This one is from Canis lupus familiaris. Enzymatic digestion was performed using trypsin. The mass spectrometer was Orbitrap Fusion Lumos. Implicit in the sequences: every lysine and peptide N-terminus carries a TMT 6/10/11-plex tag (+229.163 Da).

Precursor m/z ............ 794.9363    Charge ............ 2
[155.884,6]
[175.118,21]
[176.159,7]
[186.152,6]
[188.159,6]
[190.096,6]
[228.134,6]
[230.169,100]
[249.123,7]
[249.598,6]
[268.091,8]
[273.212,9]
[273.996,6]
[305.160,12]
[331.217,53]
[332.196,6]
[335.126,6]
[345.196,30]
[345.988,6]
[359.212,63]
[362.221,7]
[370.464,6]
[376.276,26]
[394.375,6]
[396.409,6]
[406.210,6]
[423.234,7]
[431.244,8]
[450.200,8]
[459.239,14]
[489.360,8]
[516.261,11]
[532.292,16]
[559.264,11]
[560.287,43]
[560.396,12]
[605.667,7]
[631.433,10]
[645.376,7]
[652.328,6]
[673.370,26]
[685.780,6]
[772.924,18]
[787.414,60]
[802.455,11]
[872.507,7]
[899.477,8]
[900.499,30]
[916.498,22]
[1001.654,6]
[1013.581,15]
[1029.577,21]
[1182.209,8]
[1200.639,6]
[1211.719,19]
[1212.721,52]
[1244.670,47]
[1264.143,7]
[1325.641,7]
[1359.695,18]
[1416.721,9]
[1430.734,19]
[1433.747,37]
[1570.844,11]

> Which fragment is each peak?
230.169  whole tag
787.414  b5
1244.670  y10
560.287  b3
345.196  b1
900.499  b6
673.370  b4
916.498  y7
175.118  y1
1029.577  y8
532.292  a3
1013.581  b7
459.239  b2
305.160  y2-NH3
802.455  y6
559.264  y4-NH3
431.244  a2
899.477  y7-NH3
423.234  y3
872.507  a6
645.376  a4
406.210  y3-NH3

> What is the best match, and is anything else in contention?
DNTINLIH(ox)TFR
Estimated confidence: 90%